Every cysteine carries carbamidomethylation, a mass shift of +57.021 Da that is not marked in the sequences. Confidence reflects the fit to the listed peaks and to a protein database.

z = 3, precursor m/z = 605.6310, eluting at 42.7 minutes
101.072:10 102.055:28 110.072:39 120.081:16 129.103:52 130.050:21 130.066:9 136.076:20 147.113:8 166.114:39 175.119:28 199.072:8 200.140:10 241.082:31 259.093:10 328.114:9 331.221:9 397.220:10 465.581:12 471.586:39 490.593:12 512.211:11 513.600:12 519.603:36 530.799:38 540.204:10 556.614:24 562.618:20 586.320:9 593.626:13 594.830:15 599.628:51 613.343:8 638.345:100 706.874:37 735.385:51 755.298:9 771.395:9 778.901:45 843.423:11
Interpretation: (+42.01)-SESGHSQPGLYGIERR, probability 0.99
PTMs: acetylation on the N-terminus; Elemental formula: C76H119N25O27; Calculated mass: 1813.8707 Da; Precursor mass error: +0.2 ppm; Backbone bonds with an ion: 10 of 15; Protein's organism: Homo sapiens; Residues the ladder does not order: P8-L10, Y11-E14
Labelled peaks: 101.072 (immonium Q) | 102.055 (a1) | 110.072 (immonium H) | 130.050 (b1) | 136.076 (immonium Y) | 166.114 (y2^2+) | 175.119 (y1) | 241.082 (b2-H2O) | 259.093 (b2) | 328.114 (b3-H2O) | 331.221 (y2) | 397.220 (y6^2+) | 490.593 (y13^3+) | 512.211 (a5) | 519.603 (y14^3+) | 530.799 (y9^2+) | 540.204 (b5) | 562.618 (y15^3+) | 586.320 (y10-NH3^2+) | 594.830 (y10^2+) | 599.628 (precursor-H2O^3+) | 613.343 (y5-NH3) | 638.345 (y11^2+) | 706.874 (y12^2+) | 735.385 (y13^2+) | 755.298 (b7) | 778.901 (y14^2+) | 843.423 (y15^2+)

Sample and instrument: Sample: Homo sapiens. The sample: strain: K562; material: cytoplasmic fraction; extract: total protein; method: nanoLC-MS/MS Q Exactive Plus, data-dependent; fraction: unfractionated. Protein cleavage by trypsin. How were the ions fragmented? By HCD.